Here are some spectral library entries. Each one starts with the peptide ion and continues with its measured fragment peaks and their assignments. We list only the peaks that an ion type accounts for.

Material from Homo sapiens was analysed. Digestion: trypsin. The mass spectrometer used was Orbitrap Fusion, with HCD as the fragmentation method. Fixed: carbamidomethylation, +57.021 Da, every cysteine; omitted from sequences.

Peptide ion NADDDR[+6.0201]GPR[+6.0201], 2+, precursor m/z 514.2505
158.092   26% = a2
181.139   12% = y1
186.087   13% = b2
249.171   92% = y4 2+
278.191   10% = y2
306.684   84% = y5 2+
335.212   21% = y3
355.686   6% = y6-NH3 2+
364.197   57% = y6 2+
421.712   10% = y7 2+
448.719   7% = y8-NH3 2+
457.229   10% = y8 2+
480.306   11% = y4-NH3
497.335   13% = y4
505.731   100% = precursor-NH3 2+
531.166   6% = b5
595.336   9% = y5-NH3
710.360   18% = y6-NH3
825.387   34% = y7-NH3
842.407   7% = y7
896.424   8% = y8-NH3
Certainty: 99%

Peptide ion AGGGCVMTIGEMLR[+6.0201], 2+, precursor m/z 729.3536
129.066   2% = b2
133.043   4% = immonium C(cam)
181.139   6% = y1
186.086   2% = b3
215.113   3% = a4
218.059   2% = int. GC
232.110   3% = int. CV-CO
243.109   6% = b4
260.106   3% = int. CV
275.080   5% = int. GGC
294.223   2% = y2
317.128   2% = int. GCV
332.100   3% = int. GGGC
374.150   2% = int. GGCV
375.145   2% = a5
403.136   9% = b5
408.237   1% = y3-NH3
425.265   7% = y3
474.214   8% = a6
502.207   7% = b6
554.304   4% = y4
594.304   2% = y5-NH3
605.252   1% = a7
611.329   46% = y5
633.254   2% = b7
716.291   2% = b8-H2O
724.413   26% = y6
807.440   2% = y7-H2O
808.433   1% = y7-NH3
825.459   61% = y7
829.376   1% = b9-H2O
938.489   7% = y8-H2O
956.501   100% = y8
1037.559   3% = y9-H2O
1038.545   1% = y9-NH3
1055.570   40% = y9
1215.603   7% = y10
Certainty: 99%